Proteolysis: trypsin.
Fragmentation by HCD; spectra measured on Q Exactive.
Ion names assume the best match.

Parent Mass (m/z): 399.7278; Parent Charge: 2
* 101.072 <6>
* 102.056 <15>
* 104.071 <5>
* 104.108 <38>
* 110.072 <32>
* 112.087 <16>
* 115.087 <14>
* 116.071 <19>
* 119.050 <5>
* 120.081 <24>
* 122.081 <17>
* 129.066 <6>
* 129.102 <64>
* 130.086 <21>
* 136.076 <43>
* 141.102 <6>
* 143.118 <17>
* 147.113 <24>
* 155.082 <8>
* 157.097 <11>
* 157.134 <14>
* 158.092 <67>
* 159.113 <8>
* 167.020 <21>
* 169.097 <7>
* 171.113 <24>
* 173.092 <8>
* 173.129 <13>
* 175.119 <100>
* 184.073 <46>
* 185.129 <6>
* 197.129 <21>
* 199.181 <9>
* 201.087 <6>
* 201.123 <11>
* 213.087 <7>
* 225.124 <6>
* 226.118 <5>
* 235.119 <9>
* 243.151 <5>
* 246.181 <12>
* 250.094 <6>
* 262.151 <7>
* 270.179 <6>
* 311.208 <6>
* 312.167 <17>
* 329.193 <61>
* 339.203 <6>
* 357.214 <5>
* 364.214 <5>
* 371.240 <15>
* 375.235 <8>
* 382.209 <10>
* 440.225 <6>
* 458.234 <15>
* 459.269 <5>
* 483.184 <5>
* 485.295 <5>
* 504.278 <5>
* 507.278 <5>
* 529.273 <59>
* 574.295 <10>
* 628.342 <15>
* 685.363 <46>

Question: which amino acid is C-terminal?
Arginine, symbol R.

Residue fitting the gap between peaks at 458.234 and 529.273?
The residue mass of alanine (A) is 71.037, which matches the gap of 71.039.

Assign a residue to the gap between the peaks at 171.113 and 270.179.
Gap 99.066: valine (V), residue mass 99.068.

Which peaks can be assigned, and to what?
- y1+, 175.119
- y3+, 329.193
- y4+, 458.234
- y5+, 529.273
- y6+, 628.342
- y7+, 685.363
- b2+, 171.113
- b3+, 270.179
- y1-NH3+, 158.092
- y3-NH3+, 312.167
- y4-H2O+, 440.225
- a2+, 143.118
- imm(E), 102.056
- imm(R-NH3), 112.087

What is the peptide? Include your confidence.
LGVAEPGR, 99%

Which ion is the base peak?
m/z 175.119 represents y1+, namely the last residue (R), charge 1+.

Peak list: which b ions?
b2 and b3.

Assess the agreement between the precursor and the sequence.
Theoretical m/z = 399.7271, thus error = +1.9 ppm.